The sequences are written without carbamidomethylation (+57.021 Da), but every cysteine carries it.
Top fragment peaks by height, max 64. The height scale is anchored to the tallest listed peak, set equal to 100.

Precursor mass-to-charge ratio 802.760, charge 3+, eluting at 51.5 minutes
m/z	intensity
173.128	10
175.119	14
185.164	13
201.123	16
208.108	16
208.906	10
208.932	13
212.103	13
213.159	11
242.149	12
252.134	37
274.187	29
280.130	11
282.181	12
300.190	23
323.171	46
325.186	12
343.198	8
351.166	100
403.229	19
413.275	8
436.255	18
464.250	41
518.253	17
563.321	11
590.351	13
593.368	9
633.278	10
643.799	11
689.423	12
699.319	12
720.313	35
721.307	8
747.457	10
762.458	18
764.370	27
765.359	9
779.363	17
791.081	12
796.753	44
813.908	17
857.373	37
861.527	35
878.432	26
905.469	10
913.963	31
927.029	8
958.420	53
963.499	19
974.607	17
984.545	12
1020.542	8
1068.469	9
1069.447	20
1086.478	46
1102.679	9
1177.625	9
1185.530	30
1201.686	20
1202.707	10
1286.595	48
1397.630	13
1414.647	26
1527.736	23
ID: QPAALVSLVLQTVQTHSDDEVR
Match probability: 99%
Modifications: none | Theoretical neutral mass: 2405.2551 Da | Share of listed intensity explained: 68% | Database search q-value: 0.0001 | Species: Toxoplasma gondii | Precursor neutral mass: 2405.258 Da | Order taken from the database: Q1-L5, S7-L8, T12-V13
Assigned peaks: 173.128 is int. SL-CO, 175.119 is y1, 185.164 is int. LV-CO, 201.123 is int. SL, 208.108 is b2-H2O, 213.159 is int. LV, 242.149 is int. LQ, 274.187 is y2, 280.130 is b3-NH3, 282.181 is int. LVS-H2O, 300.190 is int. LVS, 325.186 is int. LQT-H2O, 343.198 is int. LQT, 351.166 is b4-NH3, 403.229 is y3, 413.275 is int. LVSL, 464.250 is b5-NH3, 518.253 is y4, 563.321 is b6-NH3, 633.278 is y5, 643.799 is y11++, 699.319 is y12-NH3++, 720.313 is y6, 764.370 is y13++, 796.753 is precursor-H2O+++, 813.908 is y14++, 857.373 is y7, 913.963 is y16++, 958.420 is y8, 963.499 is y17++, 974.607 is b10-H2O, 1068.469 is y9-H2O, 1069.447 is y9-NH3, 1086.478 is y9, 1286.595 is y11, 1397.630 is y12-NH3, 1414.647 is y12, 1527.736 is y13

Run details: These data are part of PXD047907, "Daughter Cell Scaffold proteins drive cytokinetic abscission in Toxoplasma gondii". Material from Toxoplasma gondii GT1 was analysed. Conditions of this sample: material: tachyzoites. The peptides result from digestion with trypsin. Mass spectrometer: Q Exactive.